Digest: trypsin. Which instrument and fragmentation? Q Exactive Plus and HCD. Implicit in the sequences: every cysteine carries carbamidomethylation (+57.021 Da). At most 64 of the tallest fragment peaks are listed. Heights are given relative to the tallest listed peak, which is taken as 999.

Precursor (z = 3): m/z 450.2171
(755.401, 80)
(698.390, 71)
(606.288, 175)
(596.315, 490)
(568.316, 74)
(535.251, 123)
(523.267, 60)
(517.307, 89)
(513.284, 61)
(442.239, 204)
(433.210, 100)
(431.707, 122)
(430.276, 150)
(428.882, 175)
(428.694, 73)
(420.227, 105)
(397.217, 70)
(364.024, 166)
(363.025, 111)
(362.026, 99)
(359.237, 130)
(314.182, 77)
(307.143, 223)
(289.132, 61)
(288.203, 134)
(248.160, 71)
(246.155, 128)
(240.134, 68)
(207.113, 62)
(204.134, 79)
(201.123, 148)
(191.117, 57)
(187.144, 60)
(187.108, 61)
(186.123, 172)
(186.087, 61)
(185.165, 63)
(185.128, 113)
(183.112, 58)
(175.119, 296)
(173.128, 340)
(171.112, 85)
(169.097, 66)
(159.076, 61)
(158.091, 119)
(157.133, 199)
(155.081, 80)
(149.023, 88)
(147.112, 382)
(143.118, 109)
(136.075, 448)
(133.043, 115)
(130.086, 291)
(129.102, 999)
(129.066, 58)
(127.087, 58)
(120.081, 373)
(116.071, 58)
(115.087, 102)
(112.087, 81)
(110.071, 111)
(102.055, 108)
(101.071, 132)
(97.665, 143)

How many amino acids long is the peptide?
The peptide has 12 residues.

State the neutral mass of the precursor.
Taking the proton mass 1.00728 off the m/z and then multiplying by 3 gives 1347.629 Da.

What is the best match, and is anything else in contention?
DRLGPGM[+15.9949]ADICK, high

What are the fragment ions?
112.087 is imm(R-NH3), 129.102 is y_1-H2O, 130.086 is y_1-NH3, 133.043 is imm(C(cam)), 147.112 is y_1, 289.132 is y_2-H2O, 307.143 is y_2, 420.227 is y_3, 428.882 is prec-CH4SO+++, 442.239 is b_4, 535.251 is y_4, 568.316 is a_6, 596.315 is b_6, 606.288 is y_5

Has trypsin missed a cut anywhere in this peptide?
Count: 1. Location: after R2.